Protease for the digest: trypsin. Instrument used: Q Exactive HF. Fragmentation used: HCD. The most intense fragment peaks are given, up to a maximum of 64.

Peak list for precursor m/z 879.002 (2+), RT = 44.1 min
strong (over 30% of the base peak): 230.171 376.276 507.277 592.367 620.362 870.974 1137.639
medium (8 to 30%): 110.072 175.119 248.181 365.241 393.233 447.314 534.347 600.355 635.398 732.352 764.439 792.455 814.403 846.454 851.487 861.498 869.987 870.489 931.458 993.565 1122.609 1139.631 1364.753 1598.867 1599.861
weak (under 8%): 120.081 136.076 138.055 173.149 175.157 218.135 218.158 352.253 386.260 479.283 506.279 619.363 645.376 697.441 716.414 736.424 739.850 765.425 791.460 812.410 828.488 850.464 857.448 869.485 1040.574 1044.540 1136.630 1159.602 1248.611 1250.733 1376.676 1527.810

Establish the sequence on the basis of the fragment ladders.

The precursor, m/z 879.002 with charge state 2+, has neutral mass 1755.989 Da.

Beginning at water plus a proton (19.018), read the y ions from the C-terminus:
y1 376.276: +357.258 = K(+229.16)
y2 447.314: +71.038 = A
y3 534.347: +87.033 = S
y4 635.398: +101.051 = T
y5 764.439: +129.041 = E
y7 1040.574: +276.135 = a gap (could be L/I + Y, in either order)
y8 1137.639: +97.065 = P
y9 1250.733: +113.094 = L/I
Gap from the last y ion to MH+: 506.26 = a gap (could be N + Y, after taking off the terminal +229.16, in either order)

Stepping through the b ions from the N-terminus, beginning from a proton (1.007):
b1 393.233: +392.226 = Y with the terminal +229.16
b2 507.277: +114.044 = N
b3 620.362: +113.085 = L/I
b(n) 993.565: +373.203 = residues left unassigned
b(n) 1122.609: +129.044 = E

What the steps support is [+229.1629]-YNLP{276.135}ETSAK[+229.1629]; they leave the rest open. I and L are not distinguished.

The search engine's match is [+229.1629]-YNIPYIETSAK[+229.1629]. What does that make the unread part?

276.135 = YI (calculated 276.147)
Whole peptide: calculated 1755.981 Da, measured 1755.989.

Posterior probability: 0.99
Peak annotations:
- y1+, 376.276
- y2+, 447.314
- y3+, 534.347
- y4+, 635.398
- y5+, 764.439
- y7+, 1040.574
- y8+, 1137.639
- y9+, 1250.733
- y10+, 1364.753
- b1+, 393.233
- b2+, 507.277
- b3+, 620.362
- b6+, 993.565
- b7+, 1122.609
- a1+, 365.241
- a2+, 479.283
- a3+, 592.367
- precursor-H2O++, 869.987
- precursor-NH3++, 870.489
- imm. Y, 136.076
- intact tag, 230.171